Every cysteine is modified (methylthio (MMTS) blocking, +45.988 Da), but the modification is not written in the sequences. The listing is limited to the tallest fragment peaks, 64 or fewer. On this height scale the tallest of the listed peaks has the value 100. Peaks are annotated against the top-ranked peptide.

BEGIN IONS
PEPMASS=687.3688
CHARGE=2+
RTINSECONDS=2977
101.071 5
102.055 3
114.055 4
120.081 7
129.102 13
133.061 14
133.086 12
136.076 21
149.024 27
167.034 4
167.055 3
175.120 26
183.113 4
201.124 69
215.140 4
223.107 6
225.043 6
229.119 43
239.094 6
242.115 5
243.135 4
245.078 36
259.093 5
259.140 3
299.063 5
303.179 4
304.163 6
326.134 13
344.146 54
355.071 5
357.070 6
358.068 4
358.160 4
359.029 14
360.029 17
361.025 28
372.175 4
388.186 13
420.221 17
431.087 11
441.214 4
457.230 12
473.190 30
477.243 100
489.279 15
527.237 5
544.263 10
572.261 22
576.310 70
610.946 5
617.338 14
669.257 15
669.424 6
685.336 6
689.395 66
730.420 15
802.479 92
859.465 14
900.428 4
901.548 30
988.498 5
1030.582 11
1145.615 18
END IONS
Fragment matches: y1 175.120, y2 304.163, y4 489.279, y5 576.310, y6 689.395, y7 802.479, b4 572.261, b5 685.336, a4 544.263, immonium E 102.055, immonium Y 136.076
Suggested sequence: RHDYLLSKGER [90%]; else RHYDLLSKGER [5%]
Formula: C59H96N20O18
Monoisotopic mass: 1372.7211 Da
Precursor mass error: +1.4 ppm
Share of listed intensity explained: 31%
Bonds covered: 6 of 10
Protein match: Tryptophan 2,3-dioxygenase (Tdo2, P48776)
Stretches of unproven order: R1-Y4, K8-G9

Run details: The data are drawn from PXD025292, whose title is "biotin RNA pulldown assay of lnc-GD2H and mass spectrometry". The sample originates from Mus musculus. The digesting enzyme was trypsin. Recorded on Q Exactive.